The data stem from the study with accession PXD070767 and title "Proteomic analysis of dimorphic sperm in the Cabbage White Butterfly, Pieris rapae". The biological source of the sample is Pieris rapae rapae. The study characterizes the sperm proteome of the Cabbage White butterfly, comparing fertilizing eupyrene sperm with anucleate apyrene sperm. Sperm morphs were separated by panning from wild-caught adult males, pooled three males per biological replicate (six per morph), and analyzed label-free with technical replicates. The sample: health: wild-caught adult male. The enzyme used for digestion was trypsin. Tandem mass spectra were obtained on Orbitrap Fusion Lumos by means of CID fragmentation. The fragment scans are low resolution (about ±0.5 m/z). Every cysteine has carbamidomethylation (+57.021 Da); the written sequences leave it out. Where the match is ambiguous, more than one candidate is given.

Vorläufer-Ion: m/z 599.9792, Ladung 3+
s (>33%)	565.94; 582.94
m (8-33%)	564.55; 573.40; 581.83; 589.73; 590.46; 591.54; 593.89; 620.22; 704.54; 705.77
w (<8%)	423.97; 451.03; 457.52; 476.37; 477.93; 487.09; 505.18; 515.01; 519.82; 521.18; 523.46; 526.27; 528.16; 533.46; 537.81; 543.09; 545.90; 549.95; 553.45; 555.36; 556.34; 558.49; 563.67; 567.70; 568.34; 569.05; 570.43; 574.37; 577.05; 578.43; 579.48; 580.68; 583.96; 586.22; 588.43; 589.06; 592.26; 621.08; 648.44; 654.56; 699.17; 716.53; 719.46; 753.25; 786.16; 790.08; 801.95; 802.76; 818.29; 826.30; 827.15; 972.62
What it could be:
1) HGPNVDPTNLVQHLEK | very strong, 99%
Modifications: none
Monoisotopic mass: 1796.9169 Da
Precursor error: -0.7 ppm
Share of listed intensity explained: 10%
Bond coverage: 4 of 15
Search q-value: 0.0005
Precursor neutral mass: 1796.916 Da
Assignments:
505.18: b5
526.27: y4
589.73: y10++
593.89: p-H2O+++
620.22: b6
621.08: b6 isotope
818.29: b8